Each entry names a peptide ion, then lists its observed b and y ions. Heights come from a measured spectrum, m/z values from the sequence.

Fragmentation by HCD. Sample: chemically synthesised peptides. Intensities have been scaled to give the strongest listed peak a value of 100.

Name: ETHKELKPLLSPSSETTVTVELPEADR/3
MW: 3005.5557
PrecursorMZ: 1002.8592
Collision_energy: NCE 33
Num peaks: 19
175.119 38 y1
361.183 7 y3
368.156 12 b3
496.251 16 b4
587.278 53 y5
625.294 14 b5
700.362 37 y6
738.378 18 b6
829.405 54 y7
866.473 23 b7
889.470 10 b16^2+
928.473 50 y8
1029.521 100 y9
1128.589 41 y10
1229.637 30 y11
1276.726 11 b11
1330.685 22 y12
1459.728 12 y13
1730.844 16 y16

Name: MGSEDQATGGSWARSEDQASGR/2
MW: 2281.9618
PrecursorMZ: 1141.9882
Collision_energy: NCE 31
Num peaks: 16
175.119 4 y1
319.172 3 y3
518.268 52 y5
633.295 7 y6
703.824 3 y13^2+
732.335 3 y14^2+
762.338 2 y7
818.377 6 y16^2+
849.370 4 y8
882.406 100 y17^2+
939.920 16 y18^2+
1047.957 4 y20^2+
1434.607 3 b14
1650.681 3 b16
1765.708 35 b17
1893.767 2 b18

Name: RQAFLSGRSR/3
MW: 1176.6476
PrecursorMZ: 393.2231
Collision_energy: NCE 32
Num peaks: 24
175.119 17 y1
178.606 1 b3^2+
209.630 1 y3^2+
238.140 11 y4^2+
252.140 2 b4^2+
262.151 13 y2
281.656 7 y5^2+
285.167 16 b2
338.198 5 y6^2+
356.204 66 b3
411.733 10 y7^2+
447.251 28 y8^2+
458.759 7 b8^2+
475.274 34 y4
502.275 23 b9^2+
503.272 100 b4
511.281 58 y9^2+
562.306 15 y5
616.357 16 b5
675.390 7 y6
703.389 1 b6
760.410 2 b7
822.458 2 y7
893.495 3 y8

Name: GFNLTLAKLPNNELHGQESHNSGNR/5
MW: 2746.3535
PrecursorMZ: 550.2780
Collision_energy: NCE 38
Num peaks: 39
175.119 28 y1
205.097 64 b2
289.162 3 y2
319.140 41 b3
342.662 23 y6^2+
346.183 21 y3
386.178 22 y7^2+
408.182 23 y11^3+
432.224 5 b4
433.215 66 y4
445.876 5 y12^3+
450.700 5 y8^2+
488.891 2 y13^3+
514.729 2 y9^2+
526.905 4 y14^3+
533.272 3 b5
543.240 50 y10^2+
547.258 100 y5
564.919 6 y15^3+
597.270 72 y16^3+
611.769 86 y11^2+
634.965 9 y17^3+
668.311 22 y12^2+
677.663 6 y18^3+
684.317 25 y6
701.342 4 y19^3+
732.832 7 y13^2+
771.349 35 y7
789.854 20 y14^2+
846.875 23 y15^2+
895.402 88 y16^2+
900.392 23 y8
951.944 13 y17^2+
1015.991 3 y18^2+
1028.450 11 y9
1051.510 4 y19^2+
1085.472 59 y10
1222.531 29 y11
1335.615 7 y12

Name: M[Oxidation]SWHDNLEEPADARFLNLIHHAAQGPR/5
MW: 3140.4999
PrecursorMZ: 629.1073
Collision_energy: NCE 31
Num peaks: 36
175.119 4 y1
235.075 2 b2
272.172 1 y2
329.193 3 y3
368.696 24 y7^2+
394.145 11 b6^2+
421.154 2 b3
450.687 5 b7^2+
457.252 3 y4
493.768 2 y9^2+
515.208 6 b8^2+
528.289 11 y5
543.974 1 y14^3+
550.310 1 y10^2+
558.213 1 b4
567.653 39 y15^3+
579.730 1 b9^2+
599.326 26 y6
605.996 7 y16^3+
607.331 4 y11^2+
629.675 16 y17^3+
662.026 100 y18^3+
673.240 3 b5
705.040 24 y19^3+
736.385 24 y7
748.054 20 y20^3+
785.749 2 y21^3+
787.283 16 b6
850.976 1 y15^2+
862.105 2 y23^3+
873.444 13 y8
900.367 11 b7
986.528 2 y9
992.535 2 y18^2+
1029.409 7 b8
1158.452 4 b9

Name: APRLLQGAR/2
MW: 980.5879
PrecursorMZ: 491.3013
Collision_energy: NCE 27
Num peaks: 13
169.097 26 b2
175.119 100 y1
303.178 7 y3
325.198 26 b3
407.256 32 y7^2+
431.236 14 y4
455.783 30 y8^2+
544.320 30 y5
551.366 14 b5
657.404 65 y6
679.425 44 b6
736.446 26 b7
807.484 98 b8

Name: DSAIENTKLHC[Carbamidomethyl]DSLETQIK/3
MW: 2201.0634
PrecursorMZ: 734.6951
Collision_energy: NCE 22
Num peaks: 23
147.113 10 y1
203.066 8 b2
274.103 40 b3
387.187 26 b4
489.303 10 y4
516.230 4 b5
547.263 5 y9^2+
555.283 16 b10^2+
615.793 16 y10^2+
635.298 13 b11^2+
672.335 11 y11^2+
692.812 9 b12^2+
786.906 9 y13^2+
818.462 7 y7
843.928 33 y14^2+
857.391 11 b15^2+
907.915 6 b16^2+
908.449 100 y15^2+
933.489 6 y8
964.991 40 y16^2+
971.944 7 b17^2+
1000.510 14 y17^2+
1093.519 11 y9

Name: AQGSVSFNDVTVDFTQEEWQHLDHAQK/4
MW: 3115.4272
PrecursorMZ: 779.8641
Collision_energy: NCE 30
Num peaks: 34
147.113 9 y1
200.103 58 b2
257.124 16 b3
275.171 17 y2
344.156 11 b4
346.208 24 y3
443.225 21 b5
483.267 48 y4
530.257 13 b6
581.791 4 y9^2+
598.294 24 y5
646.313 14 y10^2+
677.325 12 b7
710.834 17 y11^2+
774.863 18 y12^2+
791.368 4 b8
825.387 46 y13^2+
848.437 40 y7
898.921 55 y14^2+
906.395 75 b9
956.435 100 y15^2+
976.496 14 y8
1005.464 9 b10
1005.969 57 y16^2+
1056.493 97 y17^2+
1106.027 10 y18^2+
1106.511 23 b11
1162.575 19 y9
1163.540 21 y19^2+
1220.562 3 y20^2+
1291.618 12 y10
1320.607 3 b13
1420.660 9 y11
1421.639 7 b25^2+

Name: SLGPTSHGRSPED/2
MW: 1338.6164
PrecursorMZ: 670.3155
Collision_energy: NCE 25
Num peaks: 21
201.123 4 b2
258.145 2 b3
360.140 9 y3
447.172 2 y4
490.749 2 b10^2+
539.275 1 b11^2+
541.747 27 y10^2+
543.277 2 b6
570.257 100 y11^2+
603.273 2 y5
603.797 22 b12^2+
626.799 2 y12^2+
660.295 20 y6
680.336 11 b7
797.354 15 y7
884.386 8 y8
893.459 5 b9
980.491 9 b10
985.433 1 y9
1082.486 2 y10
1139.508 8 y11

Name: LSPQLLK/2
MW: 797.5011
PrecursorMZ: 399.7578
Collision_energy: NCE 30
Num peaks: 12
147.113 9 y1
201.123 37 b2
260.197 3 y2
298.176 1 b3
299.700 79 y5^2+
343.216 4 y6^2+
373.281 11 y3
426.235 4 b4
501.340 8 y4
539.319 3 b5
598.392 100 y5
685.424 25 y6

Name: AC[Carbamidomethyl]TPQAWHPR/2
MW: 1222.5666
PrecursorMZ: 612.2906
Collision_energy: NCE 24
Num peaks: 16
175.119 6 y1
232.075 31 b2
272.172 45 y2
333.123 21 b3
409.231 20 y3
446.233 82 y7^2+
496.757 47 y8^2+
576.772 10 y9^2+
595.310 14 y4
629.271 5 b6
666.347 12 y5
794.406 4 y6
815.350 8 b7
891.458 100 y7
952.409 25 b8
992.506 38 y8

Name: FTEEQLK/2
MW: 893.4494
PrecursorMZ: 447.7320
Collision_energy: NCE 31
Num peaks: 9
147.113 11 y1
249.123 17 b2
260.197 15 y2
374.198 2 y6^2+
378.166 1 b3
388.255 12 y3
517.298 27 y4
646.341 92 y5
747.388 100 y6

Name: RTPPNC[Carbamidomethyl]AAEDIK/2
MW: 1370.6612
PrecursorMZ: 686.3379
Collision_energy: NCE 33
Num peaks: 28
147.113 38 y1
258.156 13 b2
260.197 59 y2
355.209 1 b3
363.671 5 b6^2+
375.224 10 y3
399.190 6 b7^2+
434.708 9 b8^2+
452.262 1 b4
499.230 3 b9^2+
504.266 4 y4
556.743 5 b10^2+
557.763 4 y10^2+
566.305 4 b5
575.304 3 y5
613.285 2 b11^2+
646.341 1 y6
726.335 5 b6
797.372 9 b7
806.371 1 y7
868.409 9 b8
920.414 1 y8
997.452 12 b9
1017.467 1 y9
1112.479 100 b10
1114.520 8 y10
1215.567 2 y11
1225.563 15 b11